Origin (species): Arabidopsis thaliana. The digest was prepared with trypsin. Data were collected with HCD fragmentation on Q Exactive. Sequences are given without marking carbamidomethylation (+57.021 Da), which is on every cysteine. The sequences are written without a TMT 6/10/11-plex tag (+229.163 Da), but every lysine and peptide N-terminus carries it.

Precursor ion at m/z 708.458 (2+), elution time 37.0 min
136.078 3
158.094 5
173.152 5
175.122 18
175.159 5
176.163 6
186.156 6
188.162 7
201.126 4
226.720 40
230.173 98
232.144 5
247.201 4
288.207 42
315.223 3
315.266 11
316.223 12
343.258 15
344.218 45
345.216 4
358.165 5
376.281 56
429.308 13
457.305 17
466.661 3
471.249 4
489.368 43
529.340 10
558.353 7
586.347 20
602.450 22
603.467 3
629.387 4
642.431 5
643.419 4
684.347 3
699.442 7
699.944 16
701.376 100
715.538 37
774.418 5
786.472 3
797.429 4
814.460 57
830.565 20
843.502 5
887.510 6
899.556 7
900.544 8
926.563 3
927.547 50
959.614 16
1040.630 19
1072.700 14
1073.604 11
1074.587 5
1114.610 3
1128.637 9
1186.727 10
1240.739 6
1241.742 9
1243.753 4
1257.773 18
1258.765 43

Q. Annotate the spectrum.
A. 376.281 is y1 +K, 489.368 is y2 +I, 602.450 is y3 +I, 715.538 is y4 +L, 830.565 is y5 +D, 959.614 is y6 +E, 1072.700 is y7 +L, 344.218 is b1 +N, 457.305 is b2 +L, 586.347 is b3 +E, 701.376 is b4 +D, 814.460 is b5 +L, 927.547 is b6 +I, 1040.630 is b7 +I, 684.347 is b4-NH3, 797.429 is b5-NH3, 316.223 is a1, 429.308 is a2, 558.353 is a3, 786.472 is a5, 899.556 is a6, 699.944 is parent-NH3^2, 358.165 is internal-LED, 471.249 is internal-LEDL, 230.173 is tag ion, 345.216 is b1 iso1

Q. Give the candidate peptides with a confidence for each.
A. NLEDLIIK, probability 0.99

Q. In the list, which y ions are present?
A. y1, y2, y3, y4, y5, y6 and y7.